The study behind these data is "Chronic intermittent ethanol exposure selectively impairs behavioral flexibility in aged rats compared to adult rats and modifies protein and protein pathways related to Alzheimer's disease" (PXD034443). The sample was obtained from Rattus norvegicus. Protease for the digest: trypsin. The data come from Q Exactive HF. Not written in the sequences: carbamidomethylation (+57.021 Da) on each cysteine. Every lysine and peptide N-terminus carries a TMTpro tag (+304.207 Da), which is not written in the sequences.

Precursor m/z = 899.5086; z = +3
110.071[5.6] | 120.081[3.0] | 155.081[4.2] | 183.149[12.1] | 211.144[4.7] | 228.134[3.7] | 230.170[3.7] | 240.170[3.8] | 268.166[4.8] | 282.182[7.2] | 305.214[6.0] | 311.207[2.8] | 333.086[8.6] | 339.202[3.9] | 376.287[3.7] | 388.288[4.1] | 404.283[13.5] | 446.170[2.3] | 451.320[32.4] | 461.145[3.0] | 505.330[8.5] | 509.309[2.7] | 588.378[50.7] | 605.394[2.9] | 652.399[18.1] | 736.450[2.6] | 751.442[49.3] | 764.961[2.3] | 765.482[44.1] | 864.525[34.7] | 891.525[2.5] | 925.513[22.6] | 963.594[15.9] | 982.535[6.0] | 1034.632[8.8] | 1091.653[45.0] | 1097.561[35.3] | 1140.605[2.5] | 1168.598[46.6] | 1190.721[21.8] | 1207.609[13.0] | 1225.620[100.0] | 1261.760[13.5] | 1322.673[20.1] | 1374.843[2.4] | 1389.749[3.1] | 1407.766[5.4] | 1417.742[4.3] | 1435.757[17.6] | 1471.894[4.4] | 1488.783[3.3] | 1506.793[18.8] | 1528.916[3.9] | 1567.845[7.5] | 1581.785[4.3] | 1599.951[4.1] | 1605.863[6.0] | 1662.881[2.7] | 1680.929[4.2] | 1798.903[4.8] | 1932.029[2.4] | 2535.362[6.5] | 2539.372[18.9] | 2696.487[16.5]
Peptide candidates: {"VTFLCGDAGPLAVGAVIYHK": 0.99}
Chemical formula: C112[13C]14H200N26[15N]4O32S | Monoisotopic mass: 2695.5017 Da | Neutral mass: 2695.504 Da | Residues the ladder does not order: none
What each peak is:
ion	m/z
b9	1225.620
y2	588.378
y3	751.442
b8	1168.598
y7	1091.653
b4	765.482
b7	1097.561
y4	864.525
y1	451.320
b5	925.513
y8	1190.721
b10	1322.673
b12	1506.793
b3	652.399
b11	1435.757
y5	963.594
b1	404.283
y9	1261.760
b9-H2O	1207.609
int(PL-CO)	183.149
y6	1034.632
int(CGD)	333.086
b2	505.330
int(PLA)	282.182
b6	982.535
cleaved tag	305.214
b13	1605.863
immonium H	110.071
a11	1407.766
int(GPL)	268.166
int(PL)	211.144
y11	1471.894
b11-H2O	1417.742
int(GP)	155.081
y13	1599.951
y12	1528.916
int(AGPL)	339.202
int(AVG)	228.134
a1	376.287
b12-H2O	1488.783
immonium F	120.081
y6-NH3++	509.309
b14	1662.881
y11++	736.450
a8	1140.605
y16	1932.029
y10	1374.843
y12++	764.961
int(LCGD)	446.170